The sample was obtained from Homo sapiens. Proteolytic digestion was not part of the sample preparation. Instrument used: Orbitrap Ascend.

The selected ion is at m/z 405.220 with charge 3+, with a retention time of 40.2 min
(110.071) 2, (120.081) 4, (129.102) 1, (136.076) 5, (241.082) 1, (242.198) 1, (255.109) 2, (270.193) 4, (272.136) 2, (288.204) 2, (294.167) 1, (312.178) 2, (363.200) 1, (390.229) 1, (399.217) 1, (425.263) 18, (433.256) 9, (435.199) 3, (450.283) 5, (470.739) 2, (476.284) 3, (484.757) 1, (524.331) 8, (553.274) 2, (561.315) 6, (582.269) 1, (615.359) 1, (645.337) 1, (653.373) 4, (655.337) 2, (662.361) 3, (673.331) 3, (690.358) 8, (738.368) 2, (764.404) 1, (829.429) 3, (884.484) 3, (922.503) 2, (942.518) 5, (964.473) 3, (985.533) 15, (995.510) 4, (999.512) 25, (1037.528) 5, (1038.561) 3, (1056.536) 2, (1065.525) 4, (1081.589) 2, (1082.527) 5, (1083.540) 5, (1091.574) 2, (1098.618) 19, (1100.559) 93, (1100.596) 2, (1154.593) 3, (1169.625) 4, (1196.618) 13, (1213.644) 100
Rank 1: DRYFRSRTL
Confidence: good, 90%
Modifications: none
Chemical formula: C53H84N18O15
Calculated mass: 1212.6364 Da
Share of listed intensity explained: 37%
Protein match: Metabotropic glutamate receptor 8 (GRM8, O00222)
Location: 342-350
Neutral mass: 1212.638 Da
Residues the ladder does not order: S6-L9
Identified fragments: {"immonium F": 120.08, "immonium Y": 136.08, "b2-NH3": 255.11, "b2": 272.14, "y6 2+": 390.23, "prec-H2O 3+": 399.22, "b3": 435.20, "y4": 476.28, "b4": 582.27, "y5-NH3": 615.36, "b5": 738.37, "y7": 942.52, "b7-NH3": 964.47, "b8-NH3": 1065.53, "y8-NH3": 1081.59, "y8": 1098.62, "prec": 1213.64}
Another precursor seems to contribute: RLYQEVHRL, charge 3, m/z 405.23; its peaks: b2 270.19, y2 288.20, y3 425.26, b3 433.26, y4 524.33, b4 561.32, y5 653.37, b5 690.36